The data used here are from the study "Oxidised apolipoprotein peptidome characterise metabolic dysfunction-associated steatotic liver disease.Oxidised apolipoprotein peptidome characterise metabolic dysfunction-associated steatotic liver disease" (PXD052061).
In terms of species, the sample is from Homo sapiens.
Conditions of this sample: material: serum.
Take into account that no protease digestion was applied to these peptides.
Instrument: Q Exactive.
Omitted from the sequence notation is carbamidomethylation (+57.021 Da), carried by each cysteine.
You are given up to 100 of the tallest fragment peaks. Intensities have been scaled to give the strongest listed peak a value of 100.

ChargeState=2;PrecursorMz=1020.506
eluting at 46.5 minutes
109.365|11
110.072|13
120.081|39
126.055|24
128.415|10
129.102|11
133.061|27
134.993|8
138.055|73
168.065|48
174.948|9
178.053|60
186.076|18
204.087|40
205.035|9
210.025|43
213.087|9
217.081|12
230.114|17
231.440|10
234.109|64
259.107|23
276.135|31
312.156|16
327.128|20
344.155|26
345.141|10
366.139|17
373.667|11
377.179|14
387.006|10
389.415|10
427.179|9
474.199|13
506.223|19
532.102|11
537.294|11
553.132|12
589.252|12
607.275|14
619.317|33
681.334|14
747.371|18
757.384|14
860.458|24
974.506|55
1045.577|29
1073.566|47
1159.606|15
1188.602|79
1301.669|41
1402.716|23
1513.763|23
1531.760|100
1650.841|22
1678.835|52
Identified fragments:
120.081 immonium F
133.061 y1
217.081 y2-NH3
230.114 int. QT
234.109 y2
276.135 int. FQ
344.155 y3-H2O
345.141 y3-NH3
377.179 int. FQT
506.223 int. TEFQ
537.294 b10++
619.317 b5
747.371 b7
757.384 b14-H2O++
860.458 b8
974.506 b9
1045.577 a10
1073.566 b10
1188.602 b11
1301.669 b12
1402.716 b13
1513.763 b14-H2O
1531.760 b14
1650.841 a15
1678.835 b15
Sequence: SLRFDGALNVDLTEFQTN
Estimated confidence: 0.99
Molecular formula: C89H138N24O31
Explained intensity: 58%
Bonds covered: 12 of 17
Precursor neutral mass: 2038.997 Da
Residues the ladder does not order: S1-D5, G6-A7